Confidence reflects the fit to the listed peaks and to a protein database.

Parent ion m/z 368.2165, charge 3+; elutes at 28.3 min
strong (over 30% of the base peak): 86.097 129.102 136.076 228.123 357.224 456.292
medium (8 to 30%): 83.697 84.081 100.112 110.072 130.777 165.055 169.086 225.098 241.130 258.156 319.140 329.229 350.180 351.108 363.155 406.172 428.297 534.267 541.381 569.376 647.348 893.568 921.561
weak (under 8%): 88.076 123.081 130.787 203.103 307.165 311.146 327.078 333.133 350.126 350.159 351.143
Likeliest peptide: TRVVLKSHY
Posterior probability: 99%
Mass error: -1.6 ppm | Cleavages seen: 7 of 8 | Source protein: Intraflagellar transport protein 172 homolog (IFT172, Q9UG01) | Organism: Homo sapiens
Fragment annotation: {"84.081": "immonium K-NH3", "86.097": "immonium L/I", "110.072": "immonium H", "136.076": "immonium Y", "225.098": "int(SH)", "241.130": "b2-NH3+", "258.156": "b2+", "319.140": "y2+", "329.229": "a3+", "357.224": "b3+", "406.172": "y3+", "428.297": "a4+", "456.292": "b4+", "534.267": "y4+", "541.381": "a5+", "569.376": "b5+", "647.348": "y5+", "893.568": "a8+", "921.561": "b8+"}

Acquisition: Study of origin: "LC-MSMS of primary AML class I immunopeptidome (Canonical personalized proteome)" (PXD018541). Sample source (organism): Homo sapiens. Experimental condition: material: leukemic blasts; clinical group: acute myeloid leukemia; extract: MHC class I peptides. No protease step here; the peptides were measured undigested. Acquisition was done on Q Exactive HF.